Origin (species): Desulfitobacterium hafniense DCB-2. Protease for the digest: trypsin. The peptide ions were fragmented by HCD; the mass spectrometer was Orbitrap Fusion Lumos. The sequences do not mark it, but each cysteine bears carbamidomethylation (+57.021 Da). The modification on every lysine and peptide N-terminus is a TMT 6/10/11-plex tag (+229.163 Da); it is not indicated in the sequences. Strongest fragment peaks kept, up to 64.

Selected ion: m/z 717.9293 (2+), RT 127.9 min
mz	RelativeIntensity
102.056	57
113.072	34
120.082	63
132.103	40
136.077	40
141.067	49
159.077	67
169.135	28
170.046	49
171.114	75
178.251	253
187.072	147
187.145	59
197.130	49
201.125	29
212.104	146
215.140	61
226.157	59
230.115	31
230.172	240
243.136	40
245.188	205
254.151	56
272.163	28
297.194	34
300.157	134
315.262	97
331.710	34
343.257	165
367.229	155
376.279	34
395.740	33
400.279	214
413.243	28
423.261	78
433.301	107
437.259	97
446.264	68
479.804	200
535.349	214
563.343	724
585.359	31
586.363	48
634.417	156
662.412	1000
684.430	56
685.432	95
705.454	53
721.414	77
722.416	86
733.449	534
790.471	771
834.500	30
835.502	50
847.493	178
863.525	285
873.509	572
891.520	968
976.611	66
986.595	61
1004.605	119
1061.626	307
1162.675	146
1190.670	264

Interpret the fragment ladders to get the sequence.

Precursor record: m/z 717.9293 | charge 2+ | neutral mass 1433.844 Da.

The b ions, taken from the N-terminus, build up from a proton (1.007):
b1 343.257: +342.250 = L/I with the terminal +229.16
b2 400.279: +57.022 = G
b3 563.343: +163.064 = Y
b4 662.412: +99.069 = V
b5 733.449: +71.037 = A
b6 790.471: +57.022 = G
b7 891.520: +101.049 = T
b8 1004.605: +113.085 = L/I
b9 1061.626: +57.021 = G
b10 1190.670: +129.044 = E
Difference between MH+ less water and the last b ion: 226.17 = a gap consistent with L/I + L/I

So far the sequence reads LGYVAGTLGE[gap 226.17], with masses in place of the unread parts. Mass does not tell L from I, so L stands for either.

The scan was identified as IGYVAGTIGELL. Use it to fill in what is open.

The gap of 226.17 is LL, calculated 226.168.
Its calculated mass is 1433.833 Da, and the precursor gives 1433.844.

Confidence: 0.99
Fragment annotation:
- imm(E), 102.056
- y(1), 132.103
- imm(Y), 136.077
- int. GT-18, 141.067
- int. GT, 159.077
- int. VA, 171.114
- int. GE, 187.072
- int. TI-28, 187.145
- int. TI-18, 197.130
- int. AGT-18, 212.104
- int. TI, 215.140
- int. AGT, 230.115
- cleaved tag, 230.172
- int. EL, 243.136
- y(2), 245.188
- int. GTI-18, 254.151
- int. GTI, 272.163
- int. IGE, 300.157
- a(1), 315.262
- b(1), 343.257
- b(2), 400.279
- y(4)-18, 413.243
- a(3), 535.349
- b(3), 563.343
- a(4), 634.417
- b(4), 662.412
- a(5), 705.454
- b(5), 733.449
- b(6), 790.471
- a(7), 863.525
- b(7)-18, 873.509
- b(7), 891.520
- a(8), 976.611
- b(8)-18, 986.595
- b(8), 1004.605
- b(9), 1061.626
- a(10), 1162.675
- b(10), 1190.670